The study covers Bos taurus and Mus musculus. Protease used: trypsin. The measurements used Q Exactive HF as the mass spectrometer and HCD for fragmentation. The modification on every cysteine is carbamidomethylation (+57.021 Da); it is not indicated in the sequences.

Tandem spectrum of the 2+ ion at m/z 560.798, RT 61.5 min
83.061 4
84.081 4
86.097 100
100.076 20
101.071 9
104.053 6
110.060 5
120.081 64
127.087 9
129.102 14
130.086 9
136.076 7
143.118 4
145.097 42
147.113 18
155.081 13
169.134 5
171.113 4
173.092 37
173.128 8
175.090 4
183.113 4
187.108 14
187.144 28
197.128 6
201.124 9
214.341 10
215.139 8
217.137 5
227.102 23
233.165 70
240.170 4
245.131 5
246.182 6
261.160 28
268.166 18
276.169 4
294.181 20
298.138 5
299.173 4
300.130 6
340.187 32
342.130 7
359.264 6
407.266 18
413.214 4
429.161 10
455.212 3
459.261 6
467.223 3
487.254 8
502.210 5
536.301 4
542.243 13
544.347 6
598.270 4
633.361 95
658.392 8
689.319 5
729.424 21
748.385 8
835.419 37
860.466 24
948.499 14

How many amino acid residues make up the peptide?
10 amino acid residues.

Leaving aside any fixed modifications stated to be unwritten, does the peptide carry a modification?
No modifications to list.

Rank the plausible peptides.
ATLSDPELFK
Certainty: almost certain, 99%
Not ruled out: none found

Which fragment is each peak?
imm. K-NH3 = 84.08 | imm. L/I = 86.10 | imm. F = 120.08 | y1-H2O = 129.10 | y1-NH3 = 130.09 | a2 = 145.10 | y1 = 147.11 | b2-H2O = 155.08 | b2 = 173.09 | int(LS-CO) = 173.13 | int(LS-H2O) = 183.11 | int(TL-CO) = 187.14 | int(TL-H2O) = 197.13 | int(LS) = 201.12 | int(TL) = 215.14 | int(PE) = 227.10 | int(LF-CO) = 233.17 | int(LF) = 261.16 | b3-H2O = 268.17 | y2-H2O = 276.17 | y2 = 294.18 | int(PEL) = 340.19 | int(DPE) = 342.13 | y3 = 407.27 | int(SDPE) = 429.16 | int(DPEL) = 455.21 | int(PELF) = 487.25 | y5 = 633.36 | y6 = 748.39 | y7 = 835.42 | y8 = 948.50

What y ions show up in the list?
y1, y2, y3, y5, y6, y7 and y8.

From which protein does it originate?
Aspartate aminotransferase, cytoplasmic (Got1, P05201, Mus musculus), residues 309 to 318.

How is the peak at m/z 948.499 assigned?
The m/z 948.499 peak is y8, meaning the last 8 residues (LSDPELFK), charge 1+.